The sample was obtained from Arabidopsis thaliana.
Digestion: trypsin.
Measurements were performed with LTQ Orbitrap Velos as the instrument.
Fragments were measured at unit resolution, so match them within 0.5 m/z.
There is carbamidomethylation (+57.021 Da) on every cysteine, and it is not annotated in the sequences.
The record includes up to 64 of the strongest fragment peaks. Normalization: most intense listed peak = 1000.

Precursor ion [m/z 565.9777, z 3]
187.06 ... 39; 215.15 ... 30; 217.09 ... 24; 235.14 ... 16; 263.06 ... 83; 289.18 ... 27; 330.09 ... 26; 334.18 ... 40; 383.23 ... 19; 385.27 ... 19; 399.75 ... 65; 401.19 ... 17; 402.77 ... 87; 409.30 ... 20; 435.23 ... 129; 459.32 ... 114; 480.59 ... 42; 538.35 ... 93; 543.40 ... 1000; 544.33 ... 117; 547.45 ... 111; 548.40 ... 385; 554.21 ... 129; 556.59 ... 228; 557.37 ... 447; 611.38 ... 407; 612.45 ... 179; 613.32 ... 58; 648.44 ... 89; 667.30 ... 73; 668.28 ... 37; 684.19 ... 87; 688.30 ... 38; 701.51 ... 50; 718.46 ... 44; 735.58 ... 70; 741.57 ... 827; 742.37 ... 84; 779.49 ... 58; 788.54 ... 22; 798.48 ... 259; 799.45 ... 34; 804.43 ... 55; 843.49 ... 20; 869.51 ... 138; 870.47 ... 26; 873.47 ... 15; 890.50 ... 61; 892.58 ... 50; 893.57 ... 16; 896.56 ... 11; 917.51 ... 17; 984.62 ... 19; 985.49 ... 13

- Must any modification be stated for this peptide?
  No.

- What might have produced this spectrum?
  RLLLDPAIHEEFSR
Chance of being right: 0.99
Close rivals: none

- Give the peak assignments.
  409.30 y3, 538.35 y4, 667.30 y5, 334.18 y5++, 804.43 y6, 402.77 y6++, 917.51 y7, 459.32 y7++, 543.40 y9++, 383.23 b3, 611.38 b5, 779.49 b7, 892.58 b8, 648.44 y11-H2O++, 612.45 b5 isotope, 668.28 y5 isotope, 893.57 b8 isotope

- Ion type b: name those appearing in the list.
  b3, b5, b7 and b8.

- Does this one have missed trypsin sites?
  1 missed, following R1.